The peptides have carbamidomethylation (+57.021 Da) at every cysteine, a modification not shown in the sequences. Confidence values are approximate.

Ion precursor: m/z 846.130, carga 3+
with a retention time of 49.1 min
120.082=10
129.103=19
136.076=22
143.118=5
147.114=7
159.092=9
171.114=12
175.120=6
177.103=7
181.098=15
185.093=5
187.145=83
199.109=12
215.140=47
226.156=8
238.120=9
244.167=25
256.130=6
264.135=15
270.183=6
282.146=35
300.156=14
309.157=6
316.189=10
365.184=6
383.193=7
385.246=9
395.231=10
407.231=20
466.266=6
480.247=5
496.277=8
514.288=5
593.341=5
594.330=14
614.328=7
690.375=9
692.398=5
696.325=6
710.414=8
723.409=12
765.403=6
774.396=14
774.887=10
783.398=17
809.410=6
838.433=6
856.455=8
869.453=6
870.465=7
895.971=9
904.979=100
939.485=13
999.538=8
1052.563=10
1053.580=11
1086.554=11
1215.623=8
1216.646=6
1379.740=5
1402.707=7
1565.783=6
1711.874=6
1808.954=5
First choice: TLTPTTLPPGTIQYLTDTSKYPK (confident, 99%)
Elemental formula: C116H186N26O37
Monoisotopic mass: 2535.3472 Da
Bond coverage: 13 of 22
From protein: Beta-glucuronidase (GUSB, P08236)
Protein positions: 175-197
Protein's organism: Homo sapiens
Residues whose order the peaks leave open: T1-L2, P4-T5, T6-L7, P9-Q13, T18-K20
Peaks accounted for:
129.103,y1-H2O
136.076,immonium Y
147.114,y1
171.114,internal-TP-CO
181.098,internal-TP-H2O
187.145,a2
199.109,internal-TP
215.140,b2
226.156,y2-H2O
238.120,internal-PGT-H2O
244.167,y2
256.130,internal-PGT
282.146,internal-TPT-H2O
300.156,internal-TPT
316.189,b3
395.231,b4-H2O
407.231,y3
466.266,internal-PPGTI
480.247,internal-TSKY
496.277,b5-H2O
514.288,b5
594.330,internal-PPGTIQ
710.414,b7-H2O
723.409,y6
838.433,y7
856.455,y15++
895.971,y16-H2O++
904.979,y16++
939.485,y8
1052.563,y9
1215.623,y10
1808.954,y16

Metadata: Organism(s): Homo sapiens. Note that fragmentation was by HCD.